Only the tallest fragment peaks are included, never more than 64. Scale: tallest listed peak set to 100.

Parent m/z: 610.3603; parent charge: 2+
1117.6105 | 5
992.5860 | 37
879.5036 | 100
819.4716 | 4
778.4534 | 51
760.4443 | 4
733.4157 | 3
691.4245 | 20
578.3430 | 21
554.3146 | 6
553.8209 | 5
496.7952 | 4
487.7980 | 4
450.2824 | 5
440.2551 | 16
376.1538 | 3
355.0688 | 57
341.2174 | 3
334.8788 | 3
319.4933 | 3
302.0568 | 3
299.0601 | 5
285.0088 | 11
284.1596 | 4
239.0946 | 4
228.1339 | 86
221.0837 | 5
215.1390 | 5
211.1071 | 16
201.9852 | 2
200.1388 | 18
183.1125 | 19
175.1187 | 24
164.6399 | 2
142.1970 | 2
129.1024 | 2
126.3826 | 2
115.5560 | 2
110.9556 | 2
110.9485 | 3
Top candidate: LNITSLQFKR
ID confidence: near certain, 99%
Other possibilities: none found
Molecular formula: C55H94N16O15; Intensity explained: 73%; Bond coverage: 8 of 9; Protein match: DNA-directed RNA polymerase I subunit RPA43 (POLR1F, Q3B726); Protein positions: 198-207; Species: Homo sapiens; Measured neutral mass: 1218.706 Da
Fragment matches: y1 (175.1187) | y3 (450.2824) | y4 (578.3430) | y5 (691.4245) | y6 (778.4534) | y7 (879.5036) | y7 2+ (440.2551) | y8 (992.5860) | y8 2+ (496.7952) | y9 2+ (553.8209) | b2 (228.1339) | b3 (341.2174) | y6-H2O (760.4443) | b2-NH3 (211.1071) | a2 (200.1388) | int. IT (215.1390)

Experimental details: Material from Homo sapiens was analysed. Proteolysis was carried out with trypsin. The data were collected using HCD fragmentation.